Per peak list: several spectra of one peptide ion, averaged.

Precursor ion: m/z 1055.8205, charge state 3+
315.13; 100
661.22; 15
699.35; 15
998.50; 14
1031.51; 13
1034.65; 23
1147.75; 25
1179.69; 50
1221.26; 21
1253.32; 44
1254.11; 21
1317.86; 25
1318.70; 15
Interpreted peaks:
* 315.13 = y(3)
* 1179.69 = y(22)^2+
* 1253.32 = y(23)^2+
* 1317.86 = y(24)^2+
* 661.22 = b(5)
* 699.35 = y(7)
* 998.50 = y(10)
Peptide call: ESEWEFGYNAM(ox)ADKHENLVEAGVIDPAK
P(correct): 0.60

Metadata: Biological source: Zea mays. Fragmentation mode: HCD. Fragment tolerance: 0.5 m/z.